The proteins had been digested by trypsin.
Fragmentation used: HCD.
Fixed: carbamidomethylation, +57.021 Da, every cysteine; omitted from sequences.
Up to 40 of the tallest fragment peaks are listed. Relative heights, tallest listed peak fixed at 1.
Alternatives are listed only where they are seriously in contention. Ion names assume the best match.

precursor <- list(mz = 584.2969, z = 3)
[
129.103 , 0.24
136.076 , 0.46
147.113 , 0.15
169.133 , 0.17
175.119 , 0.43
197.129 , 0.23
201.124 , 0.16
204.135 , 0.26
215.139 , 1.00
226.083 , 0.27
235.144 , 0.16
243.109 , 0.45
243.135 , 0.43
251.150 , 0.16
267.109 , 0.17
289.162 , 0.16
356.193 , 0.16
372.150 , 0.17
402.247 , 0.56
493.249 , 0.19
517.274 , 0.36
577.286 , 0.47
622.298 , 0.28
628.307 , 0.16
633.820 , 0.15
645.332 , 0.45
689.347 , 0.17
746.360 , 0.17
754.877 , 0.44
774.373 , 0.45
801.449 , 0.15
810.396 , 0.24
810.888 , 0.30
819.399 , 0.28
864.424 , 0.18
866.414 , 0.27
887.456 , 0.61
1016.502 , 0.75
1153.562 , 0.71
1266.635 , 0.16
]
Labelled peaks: 175.119 is y1+ +R; 289.162 is y2+ +N; 402.247 is y3+ +L; 517.274 is y4+ +D; 645.332 is y5+ +Q; 774.373 is y6+ +E; 887.456 is y7+ +L; 1016.502 is y8+ +E; 1153.562 is y9+ +H; 577.286 is y9++; 1266.635 is y10+ +L; 633.820 is y10++; 754.877 is y12++ +NQ; 819.399 is y13++ +E; 243.135 is b2+ +LE; 864.424 is b7+; 628.307 is y5-NH3+; 689.347 is y11-NH3++; 746.360 is y12-NH3++; 810.396 is y13-H2O++; 810.888 is y13-NH3++; 215.139 is a2+; 243.109 is int. NQ; 251.150 is int. LH; 267.109 is int. HE; 356.193 is int. NQL; 372.150 is int. ENQ; 493.249 is int. NQLH
Peptide: LENQLHELEQDLNR (confidence 99%)
Chemical formula: C73H119N23O27
Precursor mass error: +2.5 ppm
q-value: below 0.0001
Stretches of unproven order: N3-Q4